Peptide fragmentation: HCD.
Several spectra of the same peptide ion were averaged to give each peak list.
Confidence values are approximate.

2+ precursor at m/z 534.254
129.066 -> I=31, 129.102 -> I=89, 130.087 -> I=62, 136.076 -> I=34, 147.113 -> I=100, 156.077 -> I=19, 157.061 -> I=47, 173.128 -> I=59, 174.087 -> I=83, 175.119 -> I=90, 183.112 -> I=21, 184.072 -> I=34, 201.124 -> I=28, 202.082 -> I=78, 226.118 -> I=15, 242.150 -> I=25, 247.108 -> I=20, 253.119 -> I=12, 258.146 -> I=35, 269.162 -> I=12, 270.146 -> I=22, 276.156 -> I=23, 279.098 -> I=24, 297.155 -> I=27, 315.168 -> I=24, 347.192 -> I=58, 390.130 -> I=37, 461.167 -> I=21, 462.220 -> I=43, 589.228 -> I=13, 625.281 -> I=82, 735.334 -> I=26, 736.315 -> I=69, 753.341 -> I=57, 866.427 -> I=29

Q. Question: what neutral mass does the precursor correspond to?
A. 1066.493 Da, calculated as (m/z − 1.00728) × 2.

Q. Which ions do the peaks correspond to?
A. y1-H2O = 129.102, y1-NH3 = 130.087, immonium Y = 136.076, y1 = 147.113, internal SI-CO = 173.128, a2 = 174.087, internal SI-H2O = 183.112, b2-H2O = 184.072, internal SI = 201.124, b2 = 202.082, internal IQ = 242.150, y2-H2O = 258.146, y2 = 276.156, internal YD = 279.098, b3-H2O = 297.155, b3 = 315.168, y3 = 347.192, y4 = 462.220, y5 = 625.281, y6-H2O = 735.334, y6-NH3 = 736.315, y6 = 753.341, y7 = 866.427

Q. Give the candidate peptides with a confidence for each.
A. NSIQYDAEK - 0.99

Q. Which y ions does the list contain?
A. y1, y2, y3, y4, y5, y6 and y7.

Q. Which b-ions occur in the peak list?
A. b2 and b3.

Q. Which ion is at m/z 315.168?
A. The m/z 315.168 peak is b3, meaning the first 3 residues (NSI), charge 1+.